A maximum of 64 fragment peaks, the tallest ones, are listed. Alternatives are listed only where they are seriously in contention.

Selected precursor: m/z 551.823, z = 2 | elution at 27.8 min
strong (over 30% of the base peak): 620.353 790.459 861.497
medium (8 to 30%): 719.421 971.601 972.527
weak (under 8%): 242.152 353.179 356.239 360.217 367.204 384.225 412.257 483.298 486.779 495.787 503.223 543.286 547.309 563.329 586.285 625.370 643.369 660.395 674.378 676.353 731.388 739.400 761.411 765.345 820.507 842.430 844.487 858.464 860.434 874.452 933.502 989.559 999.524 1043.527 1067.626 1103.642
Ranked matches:
#1 IQAAVGQLFR: 99%
Mods: none
Calculated monoisotopic mass: 1101.6295 Da
Explained intensity: 73%
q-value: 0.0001
Observed mass: 1101.631 Da
Order taken from the database: Q7-R10
Identified fragments:
ion	m/z
b(2)	242.152
y(6) 2+	360.217
b(4)-NH3	367.204
b(4)	384.225
b(5)	483.298
y(4)	563.329
y(5)	620.353
y(6)	719.421
y(7)	790.459
y(8)	861.497
y(9)-NH3	972.527
y(9)	989.559

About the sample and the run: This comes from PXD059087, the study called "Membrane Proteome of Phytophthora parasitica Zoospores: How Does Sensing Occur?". Species sampled: Phytophthora nicotianae. Sample conditions: material: zoospore flagella membrane fraction; time: zoospore stage; medium: V8 liquid medium, then 2% water agar for 7 days, zoospores released in water; extract: membrane-enriched (Mem-PER), SDS-PAGE gel band in-gel tryptic digest. Proteolytic enzyme: trypsin. Instrument: timsTOF Pro.